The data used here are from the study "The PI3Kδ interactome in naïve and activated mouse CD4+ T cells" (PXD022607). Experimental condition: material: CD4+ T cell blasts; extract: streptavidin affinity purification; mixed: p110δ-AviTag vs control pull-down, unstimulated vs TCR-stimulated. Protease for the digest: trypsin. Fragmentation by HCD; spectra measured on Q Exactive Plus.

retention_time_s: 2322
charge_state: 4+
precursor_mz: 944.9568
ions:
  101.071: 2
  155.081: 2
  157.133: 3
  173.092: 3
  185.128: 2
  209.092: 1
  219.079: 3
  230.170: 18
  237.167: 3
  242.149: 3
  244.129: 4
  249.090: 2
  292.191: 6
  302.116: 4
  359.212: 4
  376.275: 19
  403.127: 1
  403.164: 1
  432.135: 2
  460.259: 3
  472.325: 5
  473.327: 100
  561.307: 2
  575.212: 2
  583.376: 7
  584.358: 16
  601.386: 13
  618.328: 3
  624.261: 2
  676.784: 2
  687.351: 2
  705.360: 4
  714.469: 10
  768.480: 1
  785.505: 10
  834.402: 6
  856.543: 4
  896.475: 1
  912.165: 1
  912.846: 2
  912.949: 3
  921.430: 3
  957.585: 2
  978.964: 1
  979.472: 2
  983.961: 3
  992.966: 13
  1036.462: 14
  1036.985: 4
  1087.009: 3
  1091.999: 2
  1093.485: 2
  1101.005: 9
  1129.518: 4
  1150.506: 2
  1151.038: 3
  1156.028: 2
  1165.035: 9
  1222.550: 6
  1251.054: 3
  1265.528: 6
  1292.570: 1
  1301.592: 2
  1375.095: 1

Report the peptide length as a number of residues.
Peptide length = 32 residues.

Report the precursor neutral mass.
3775.798 Da; that is (m/z − 1.00728) times 4.

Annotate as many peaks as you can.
[(101.071, "immonium Q"), (155.081, "AT-18 internal"), (157.133, "AI-28 internal"), (173.092, "AT internal"), (185.128, "AI internal"), (219.079, "M[Oxidation]A internal"), (230.170, "whole tag"), (237.167, "y2^2"), (242.149, "IQ internal"), (244.129, "ATA internal"), (249.090, "TM[Oxidation] internal"), (359.212, "b1"), (376.275, "y1"), (460.259, "b2"), (473.327, "y2"), (561.307, "b3"), (583.376, "y3-18"), (584.358, "y3-17"), (601.386, "y3"), (618.328, "b4"), (687.351, "b5-18"), (705.360, "b5"), (714.469, "y4"), (768.480, "y5-17"), (785.505, "y5"), (834.402, "b6"), (856.543, "y6"), (921.430, "b7"), (957.585, "y7"), (983.961, "b16-18^2"), (992.966, "b16^2"), (1036.462, "b8"), (1091.999, "b18-18^2"), (1093.485, "b9"), (1101.005, "b18^2"), (1129.518, "b19^2"), (1150.506, "b10"), (1156.028, "b20-18^2"), (1165.035, "b20^2"), (1222.550, "b21^2"), (1251.054, "b22^2"), (1265.528, "b11"), (1292.570, "b23-18^2"), (1301.592, "b23^2"), (1375.095, "b24^2")]

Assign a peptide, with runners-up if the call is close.
[TMT6plex]-ETTGSESDGGDSSSTK[TMT6plex]SEGAN[Deamidated]GTM[Oxidation]ATAAIQPK[TMT6plex]
Conf.: confident, 98%
Other contenders: nothing close

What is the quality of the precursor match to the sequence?
Against the calculated m/z of 944.9610, the error is -4.5 ppm.

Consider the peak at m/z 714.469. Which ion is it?
The ion y4 gives the peak at m/z 714.469; it corresponds to the last 4 residues (IQPK), charge 1+.

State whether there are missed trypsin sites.
1, after K16.

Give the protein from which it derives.
SH3 domain-containing kinase-binding protein 1 (Sh3kbp1, Q8R550), residues 221 to 252.